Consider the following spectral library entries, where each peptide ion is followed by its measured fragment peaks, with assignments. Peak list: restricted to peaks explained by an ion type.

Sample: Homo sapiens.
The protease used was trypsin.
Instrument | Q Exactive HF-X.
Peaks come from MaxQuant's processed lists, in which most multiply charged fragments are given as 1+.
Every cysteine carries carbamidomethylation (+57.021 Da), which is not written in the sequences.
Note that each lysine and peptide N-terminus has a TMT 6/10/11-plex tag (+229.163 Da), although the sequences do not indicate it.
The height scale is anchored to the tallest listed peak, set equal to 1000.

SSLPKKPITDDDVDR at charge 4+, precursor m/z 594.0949
230.171(1000) = cleaved tag
175.119(509) = y1+
389.215(152) = y3+
404.235(123) = b2+
1045.482(91) = y9+
504.242(89) = y4+
517.320(82) = b3+
158.093(79) = y1-NH3+
619.270(61) = y5+
273.120(50) = y2-NH3+
112.087(50) = immonium R-NH3
317.203(47) = b1+
Conf.: high

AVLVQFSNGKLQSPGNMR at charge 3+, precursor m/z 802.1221
230.171(1000) = cleaved tag
175.119(501) = y1+
301.208(331) = b1+
400.277(331) = b2+
513.361(319) = b3+
612.430(202) = b4+
574.278(156) = y5+
273.213(138) = a1+
740.489(134) = b5+
120.081(112) = immonium F
1792.936(98) = y14+
372.282(97) = a2+
1517.811(93) = y12+
1502.919(92) = b10+
1664.878(91) = y13+
661.310(90) = y6+
1892.007(86) = y15+
158.093(85) = y1-NH3+
269.125(68) = internal PGN
Conf.: high

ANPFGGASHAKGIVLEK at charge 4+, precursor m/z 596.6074
230.171(1000) = cleaved tag
415.251(817) = b2+
110.072(747) = immonium H
1315.874(345) = y8+
1553.863(300) = b12+
376.277(299) = y1+
618.404(244) = y3+
773.417(229) = b6+
717.473(216) = y4+
1244.838(210) = y7+
505.320(205) = y2+
1725.050(181) = y13+
1452.934(174) = y9+
931.488(154) = b8+
102.055(145) = immonium E
716.394(144) = b5+
844.455(125) = b7+
Conf.: high